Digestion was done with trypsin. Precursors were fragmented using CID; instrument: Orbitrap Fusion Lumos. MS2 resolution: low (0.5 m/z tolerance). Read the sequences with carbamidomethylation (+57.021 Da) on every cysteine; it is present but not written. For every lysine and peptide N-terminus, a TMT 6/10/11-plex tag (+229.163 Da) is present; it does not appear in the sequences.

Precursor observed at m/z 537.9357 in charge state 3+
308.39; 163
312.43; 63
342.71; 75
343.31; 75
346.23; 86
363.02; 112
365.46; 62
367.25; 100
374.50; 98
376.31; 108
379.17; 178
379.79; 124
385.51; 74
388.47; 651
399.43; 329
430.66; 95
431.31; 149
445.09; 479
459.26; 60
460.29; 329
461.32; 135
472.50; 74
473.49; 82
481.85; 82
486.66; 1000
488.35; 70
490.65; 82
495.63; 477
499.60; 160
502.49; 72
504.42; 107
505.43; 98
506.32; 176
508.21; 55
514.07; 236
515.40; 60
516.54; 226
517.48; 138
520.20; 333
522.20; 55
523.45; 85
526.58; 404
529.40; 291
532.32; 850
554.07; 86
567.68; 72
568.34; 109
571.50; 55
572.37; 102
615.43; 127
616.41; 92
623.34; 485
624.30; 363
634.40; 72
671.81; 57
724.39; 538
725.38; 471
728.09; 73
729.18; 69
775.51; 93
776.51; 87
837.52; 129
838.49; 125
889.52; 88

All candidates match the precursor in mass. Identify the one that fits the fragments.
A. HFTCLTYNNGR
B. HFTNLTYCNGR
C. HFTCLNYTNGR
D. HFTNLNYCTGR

The answer is A.

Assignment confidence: almost certain, 99%
Assignments:
| m/z | ion |
|---|---|
| 308.39 | b3++ |
| 312.43 | y5++ |
| 346.23 | y3+ |
| 363.02 | y6++ |
| 367.25 | b1+ |
| 388.47 | b4++ |
| 445.09 | b5++ |
| 460.29 | y4+ |
| 461.32 | y4+ 13C |
| 495.63 | b6++ |
| 499.60 | y8++ |
| 532.32 | parent-H2O+++ |
| 615.43 | b3+ |
| 623.34 | y5+ or y10++ |
| 724.39 | y6+ |
| 775.51 | b4+ |
| 837.52 | y7+ |